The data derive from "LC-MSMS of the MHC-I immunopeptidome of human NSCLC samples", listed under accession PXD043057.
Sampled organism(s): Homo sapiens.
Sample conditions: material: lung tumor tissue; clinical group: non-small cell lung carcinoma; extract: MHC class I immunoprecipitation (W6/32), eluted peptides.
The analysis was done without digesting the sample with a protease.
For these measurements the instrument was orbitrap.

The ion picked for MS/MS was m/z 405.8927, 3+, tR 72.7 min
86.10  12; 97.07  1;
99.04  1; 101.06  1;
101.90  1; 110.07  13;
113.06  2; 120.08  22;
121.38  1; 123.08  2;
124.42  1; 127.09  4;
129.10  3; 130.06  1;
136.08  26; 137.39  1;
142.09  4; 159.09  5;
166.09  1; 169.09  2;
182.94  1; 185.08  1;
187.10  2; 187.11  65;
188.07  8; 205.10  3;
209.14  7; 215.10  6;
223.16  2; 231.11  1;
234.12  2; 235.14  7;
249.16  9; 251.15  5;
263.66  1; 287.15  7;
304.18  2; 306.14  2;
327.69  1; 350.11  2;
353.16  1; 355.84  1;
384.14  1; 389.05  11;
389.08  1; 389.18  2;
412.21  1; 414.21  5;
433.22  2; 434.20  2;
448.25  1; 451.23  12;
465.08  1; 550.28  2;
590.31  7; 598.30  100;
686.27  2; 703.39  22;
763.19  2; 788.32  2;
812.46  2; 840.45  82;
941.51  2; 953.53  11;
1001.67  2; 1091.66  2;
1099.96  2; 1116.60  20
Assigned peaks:
* 205.10 = y1 +W
* 306.14 = y2 +T
* 434.20 = y3 +Q
* 590.31 = y4 +R
* 703.39 = y5 +L
* 840.45 = y6 +H
* 953.53 = y7 +L
* 1116.60 = y8 +Y
* 412.21 = y6-NH3²⁺
* 550.28 = y8-NH3²⁺
* 235.14 = a2
* 414.21 = internal YLH
* 86.10 = L/I immonium
* 110.07 = H immonium
* 136.08 = Y immonium
* 159.09 = W immonium
Rank 1: VYLHLRQTW
Estimated confidence: 0.99
Other contenders: none in contention
Modifications: none
Calculated monoisotopic mass: 1214.6560 Da
Share of listed intensity explained: 41%
Cleavages seen: 8 of 8
Organism: Homo sapiens